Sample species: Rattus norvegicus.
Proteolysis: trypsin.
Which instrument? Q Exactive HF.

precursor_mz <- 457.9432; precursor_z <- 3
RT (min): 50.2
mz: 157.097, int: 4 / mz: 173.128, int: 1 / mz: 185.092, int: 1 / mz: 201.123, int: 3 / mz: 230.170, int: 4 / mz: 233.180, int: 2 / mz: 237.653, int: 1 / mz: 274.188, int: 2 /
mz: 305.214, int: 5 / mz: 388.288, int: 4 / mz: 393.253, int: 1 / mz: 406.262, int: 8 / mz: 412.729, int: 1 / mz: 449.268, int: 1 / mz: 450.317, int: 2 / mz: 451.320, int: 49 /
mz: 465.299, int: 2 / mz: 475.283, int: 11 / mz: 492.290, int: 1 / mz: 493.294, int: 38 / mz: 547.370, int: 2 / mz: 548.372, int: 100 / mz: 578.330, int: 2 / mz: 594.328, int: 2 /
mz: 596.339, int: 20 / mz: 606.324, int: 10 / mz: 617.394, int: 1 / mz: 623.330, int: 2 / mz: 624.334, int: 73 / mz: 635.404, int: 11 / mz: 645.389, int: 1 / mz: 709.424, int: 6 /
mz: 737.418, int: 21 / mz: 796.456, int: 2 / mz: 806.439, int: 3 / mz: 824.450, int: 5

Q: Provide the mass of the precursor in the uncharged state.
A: From (m/z − 1.00728) × 3 we get 1370.808 Da.

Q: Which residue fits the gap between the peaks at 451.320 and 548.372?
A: Between the peaks lies a gap of 97.052, matching proline (P), for which the residue mass is 97.053.

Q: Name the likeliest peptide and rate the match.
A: (+304.21)-TSMLSPK(+304.21)
Chance of being right: 99%

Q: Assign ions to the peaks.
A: 157.097 (internal SP-CO); 173.128 (internal LS-CO); 185.092 (internal SP); 201.123 (internal LS); 305.214 (intact tag); 406.262 (b1); 451.320 (y1); 465.299 (a2); 475.283 (b2-H2O); 493.294 (b2); 548.372 (y2); 596.339 (a3); 606.324 (b3-H2O); 617.394 (y3-H2O); 624.334 (b3); 635.404 (y3); 709.424 (a4); 737.418 (b4); 796.456 (a5); 806.439 (b5-H2O); 824.450 (b5)

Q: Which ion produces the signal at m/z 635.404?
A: m/z 635.404: y3, the last 3 residues (SPK), charge 1+.

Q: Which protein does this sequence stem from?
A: Vacuolar protein sorting-associated protein 35 (Vps35, A0A8I6AI89), residues 55 to 61.

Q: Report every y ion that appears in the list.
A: y1, y2 and y3.

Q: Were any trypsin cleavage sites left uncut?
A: No site was missed.